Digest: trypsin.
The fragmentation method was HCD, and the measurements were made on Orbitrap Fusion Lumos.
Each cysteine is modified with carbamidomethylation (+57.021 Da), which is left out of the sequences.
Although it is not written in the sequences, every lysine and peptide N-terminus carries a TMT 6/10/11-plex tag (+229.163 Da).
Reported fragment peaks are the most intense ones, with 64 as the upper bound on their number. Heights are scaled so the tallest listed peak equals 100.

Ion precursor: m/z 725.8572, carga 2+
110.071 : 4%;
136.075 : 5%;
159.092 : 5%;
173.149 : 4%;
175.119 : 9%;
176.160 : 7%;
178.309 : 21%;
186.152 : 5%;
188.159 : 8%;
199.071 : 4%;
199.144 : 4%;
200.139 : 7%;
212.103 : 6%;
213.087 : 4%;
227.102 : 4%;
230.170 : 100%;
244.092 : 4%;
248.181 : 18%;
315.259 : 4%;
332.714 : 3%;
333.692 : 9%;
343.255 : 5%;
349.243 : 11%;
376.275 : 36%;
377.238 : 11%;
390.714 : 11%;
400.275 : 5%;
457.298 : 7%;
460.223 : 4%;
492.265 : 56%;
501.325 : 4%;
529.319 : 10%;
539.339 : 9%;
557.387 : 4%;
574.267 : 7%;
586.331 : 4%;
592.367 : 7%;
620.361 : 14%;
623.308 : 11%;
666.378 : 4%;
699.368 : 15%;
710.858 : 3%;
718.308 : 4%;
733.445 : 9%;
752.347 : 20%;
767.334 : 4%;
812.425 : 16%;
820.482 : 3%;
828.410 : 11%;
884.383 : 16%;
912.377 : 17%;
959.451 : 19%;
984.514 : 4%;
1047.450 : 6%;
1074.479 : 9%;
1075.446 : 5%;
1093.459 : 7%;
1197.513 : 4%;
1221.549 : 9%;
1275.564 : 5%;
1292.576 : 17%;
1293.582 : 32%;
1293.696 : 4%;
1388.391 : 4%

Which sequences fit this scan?
FDMECYK
Posterior probability: 0.99

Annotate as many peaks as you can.
376.275 (y(1) +K); 539.339 (y(2) +Y); 699.368 (y(3) +C); 828.410 (y(4) +E); 959.451 (y(5) +M); 1074.479 (y(6) +D); 377.238 (b(1) +F); 492.265 (b(2) +D); 623.308 (b(3) +M); 752.347 (b(4) +E); 912.377 (b(5) +C); 1075.446 (b(6) +Y); 349.243 (a(1)); 884.383 (a(5)); 1047.450 (a(6)); 136.075 (imm Y); 230.170 (intact tag)

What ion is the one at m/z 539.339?
The m/z 539.339 peak is y(2), meaning the last 2 residues (YK), charge 1+.

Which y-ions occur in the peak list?
y1, y2, y3, y4, y5 and y6.

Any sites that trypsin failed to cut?
None were missed.